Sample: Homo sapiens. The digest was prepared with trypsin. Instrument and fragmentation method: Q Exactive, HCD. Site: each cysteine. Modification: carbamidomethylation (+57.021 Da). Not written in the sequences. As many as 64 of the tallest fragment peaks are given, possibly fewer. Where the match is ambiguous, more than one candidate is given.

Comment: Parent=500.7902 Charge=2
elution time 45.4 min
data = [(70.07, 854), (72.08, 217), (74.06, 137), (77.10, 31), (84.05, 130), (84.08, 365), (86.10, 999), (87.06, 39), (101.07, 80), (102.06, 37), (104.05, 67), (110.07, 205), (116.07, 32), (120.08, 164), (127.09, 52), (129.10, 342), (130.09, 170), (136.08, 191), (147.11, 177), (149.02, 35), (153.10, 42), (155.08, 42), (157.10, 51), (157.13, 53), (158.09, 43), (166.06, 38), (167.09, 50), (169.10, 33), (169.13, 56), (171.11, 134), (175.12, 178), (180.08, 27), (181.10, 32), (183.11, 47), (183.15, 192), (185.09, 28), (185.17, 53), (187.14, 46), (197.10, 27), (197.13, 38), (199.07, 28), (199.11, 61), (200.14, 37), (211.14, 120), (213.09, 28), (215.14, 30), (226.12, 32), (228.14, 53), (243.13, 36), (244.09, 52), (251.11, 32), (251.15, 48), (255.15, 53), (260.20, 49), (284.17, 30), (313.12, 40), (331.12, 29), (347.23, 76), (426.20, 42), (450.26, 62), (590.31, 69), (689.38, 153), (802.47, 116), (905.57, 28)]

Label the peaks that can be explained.
y1 +K at 147.11, y2 +L at 260.20, y3 +S at 347.23, y5 +NE at 590.31, y6 +V at 689.38, y7 +L at 802.47, y8²⁺ +P at 450.26, b2 +TP at 199.11, y1-H2O at 129.10, y1-NH3 at 130.09, b2-H2O at 181.10, a1 at 74.06, a2 at 171.11, internal PL-CO at 183.15, internal PL at 211.14, internal NE at 244.09, internal NES-H2O at 313.12, internal NES at 331.12, imm P at 70.07, imm V at 72.08, imm E-H2O at 84.05, imm K-NH3 at 84.08, imm L/I at 86.10, imm N at 87.06, imm E at 102.06

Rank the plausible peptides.
#1 TPLVNESLK (99%)

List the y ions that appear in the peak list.
y1, y2, y3, y5, y6, y7 and y8.

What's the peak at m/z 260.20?
The peak at m/z 260.20 is y2: the last 2 residues (LK), charge 1+.

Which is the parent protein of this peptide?
Centrosomal protein 43 (CEP43, O95684), residues 55 to 63.

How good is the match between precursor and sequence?
The calculated m/z equals 500.7873; accordingly, the error equals +5.8 ppm.